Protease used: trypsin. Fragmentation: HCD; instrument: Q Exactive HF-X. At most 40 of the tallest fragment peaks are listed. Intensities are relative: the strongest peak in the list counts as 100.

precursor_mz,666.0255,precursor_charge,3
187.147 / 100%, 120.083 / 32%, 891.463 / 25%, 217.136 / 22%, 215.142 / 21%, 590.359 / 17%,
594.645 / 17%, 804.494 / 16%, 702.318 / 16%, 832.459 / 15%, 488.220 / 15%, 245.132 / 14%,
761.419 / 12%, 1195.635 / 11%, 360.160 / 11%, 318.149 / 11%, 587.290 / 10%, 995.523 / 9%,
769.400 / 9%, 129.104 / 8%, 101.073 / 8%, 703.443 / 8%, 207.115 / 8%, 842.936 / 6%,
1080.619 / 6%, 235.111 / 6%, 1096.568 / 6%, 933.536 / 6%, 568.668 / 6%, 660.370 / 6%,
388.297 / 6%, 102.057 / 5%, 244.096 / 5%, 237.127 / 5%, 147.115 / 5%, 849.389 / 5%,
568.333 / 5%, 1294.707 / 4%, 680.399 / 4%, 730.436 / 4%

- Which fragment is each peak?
  147.115 (y1), 388.297 (y3), 590.359 (y5), 703.443 (y6), 804.494 (y7), 933.536 (y8), 1195.635 (y10), 1294.707 (y11), 769.400 (y13^2), 842.936 (y14^2), 891.463 (y15^2), 594.645 (y15^3), 215.142 (b2), 129.104 (y1-H2O), 187.147 (a2), 217.136 (internal PF-CO), 244.096 (internal DQ), 245.132 (internal PF), 360.160 (internal PFD), 488.220 (internal PFDQ), 587.290 (internal PFDQV), 702.318 (internal PFDQVD), 101.073 (immonium Q), 102.057 (immonium E), 120.083 (immonium F)

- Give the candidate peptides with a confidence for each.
  TLPFDQVDFETLSDKLK [99%]